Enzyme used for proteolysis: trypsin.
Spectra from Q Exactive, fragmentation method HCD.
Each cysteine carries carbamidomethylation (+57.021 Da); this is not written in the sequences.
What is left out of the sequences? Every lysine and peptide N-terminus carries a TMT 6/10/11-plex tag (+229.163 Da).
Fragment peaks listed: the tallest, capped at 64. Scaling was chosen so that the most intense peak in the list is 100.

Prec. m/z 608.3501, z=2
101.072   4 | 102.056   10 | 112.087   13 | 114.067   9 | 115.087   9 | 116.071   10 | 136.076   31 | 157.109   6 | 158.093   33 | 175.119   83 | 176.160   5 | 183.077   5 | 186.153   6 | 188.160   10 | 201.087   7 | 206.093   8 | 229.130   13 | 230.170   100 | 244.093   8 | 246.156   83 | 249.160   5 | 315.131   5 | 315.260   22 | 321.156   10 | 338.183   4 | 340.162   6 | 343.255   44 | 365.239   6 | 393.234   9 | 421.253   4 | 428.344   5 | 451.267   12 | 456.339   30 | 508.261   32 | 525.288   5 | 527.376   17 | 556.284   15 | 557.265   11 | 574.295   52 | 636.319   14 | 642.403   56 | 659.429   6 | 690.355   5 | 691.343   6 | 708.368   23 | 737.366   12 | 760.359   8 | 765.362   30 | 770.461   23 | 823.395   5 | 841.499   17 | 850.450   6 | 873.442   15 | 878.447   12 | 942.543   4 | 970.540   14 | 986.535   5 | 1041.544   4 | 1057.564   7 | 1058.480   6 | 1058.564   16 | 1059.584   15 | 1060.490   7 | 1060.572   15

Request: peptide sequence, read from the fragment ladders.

The precursor is at m/z 608.3501, its charge is 2+, and its neutral mass is 1214.686 Da.

y series read C-terminus first; origin at water plus a proton (19.018):
y1 175.119: +156.101 = R
y2 246.156: +71.037 = A
y(n) 574.295: +328.139 = a gap, not read here
y(n) 760.359: +186.064 = a gap consistent with W, or A + D, or E + G
y(n) 873.442: +113.083 = L/I
Final y -> MH+: 342.25 = L/I with the terminal +229.16

The b series is read from the N-terminus and starts from a proton (1.007):
b1 343.255: +342.248 = L/I with the terminal +229.16
b2 456.339: +113.084 = L/I
b3 527.376: +71.037 = A
b4 642.403: +115.027 = D
b5 770.461: +128.058 = Q
b6 841.499: +71.038 = A
b7 970.540: +129.041 = E
Beyond the last b ion, up to the whole peptide (MH+, less water): 227.14 = a gap consistent with A + R, or L/I + N, or Q + V

The matching peptide is LLADQAEAR; 1214.682 Da is its calculated mass. The mass differences alone cannot distinguish L from I.

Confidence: 0.99
Fragment matches:
Imm-Q 101.072
Imm-E 102.056
Imm-R-NH3 112.087
y1-H2O 157.109
y1-NH3 158.093
y1 175.119
AE-H2O internal 183.077
AE internal 201.087
y2-NH3 229.130
intact tag 230.170
DQ internal 244.093
y2 246.156
ADQ internal 315.131
a1 315.260
b1 343.255
a2 428.344
b2 456.339
b3 527.376
y5-H2O 556.284
y5-NH3 557.265
y5 574.295
b4 642.403
y7 760.359
b5 770.461
b6 841.499
y8 873.442
a7 942.543
b7 970.540